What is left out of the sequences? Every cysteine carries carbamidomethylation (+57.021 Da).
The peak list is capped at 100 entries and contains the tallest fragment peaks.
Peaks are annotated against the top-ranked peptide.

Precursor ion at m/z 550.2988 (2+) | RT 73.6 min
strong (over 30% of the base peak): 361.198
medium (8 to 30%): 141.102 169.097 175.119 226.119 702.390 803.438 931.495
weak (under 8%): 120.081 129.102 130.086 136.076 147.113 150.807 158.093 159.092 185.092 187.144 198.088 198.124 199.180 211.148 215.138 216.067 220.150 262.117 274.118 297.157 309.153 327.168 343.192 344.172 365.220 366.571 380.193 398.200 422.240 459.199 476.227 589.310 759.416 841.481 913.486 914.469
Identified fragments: 175.12 [y1] | 361.20 [y2] | 476.23 [y3] | 589.31 [y4] | 702.39 [y5] | 803.44 [y6] | 931.50 [y7] | 169.10 [b2] | 297.16 [b3] | 398.20 [b4] | 158.09 [y1-NH3] | 344.17 [y2-NH3] | 459.20 [y3-NH3] | 343.19 [y5-NH3^2] | 913.49 [y7-H2O] | 914.47 [y7-NH3] | 380.19 [b4-H2O] | 141.10 [a2] | 187.14 [int TL-CO] | 198.12 [int PQ-CO] | 215.14 [int TL] | 226.12 [int PQ] | 309.15 [int PQT-H2O] | 327.17 [int PQT] | 159.09 [Imm-W]
Shortlist: {"APQTLIDWR": 0.99}
Mods: none; Chemical formula: C50H78N14O14; Explained intensity: 85%; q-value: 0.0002; Protein: Xaa-Pro aminopeptidase (pepP, B4F0P2); Protein positions: 156-164; Species: Proteus mirabilis

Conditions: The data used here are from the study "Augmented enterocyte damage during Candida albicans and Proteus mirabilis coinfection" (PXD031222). Species in the dataset: Candida albicans and Proteus mirabilis HI4320. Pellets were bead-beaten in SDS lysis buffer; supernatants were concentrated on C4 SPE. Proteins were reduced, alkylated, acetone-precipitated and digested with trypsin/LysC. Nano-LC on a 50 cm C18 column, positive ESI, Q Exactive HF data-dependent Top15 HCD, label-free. Experimental condition: strain: HI4320; medium: KBM cell culture medium; treatment: none (unconditioned medium); time: 5 h. Digestion protease: trypsin. Tandem mass spectra were obtained on Q Exactive HF.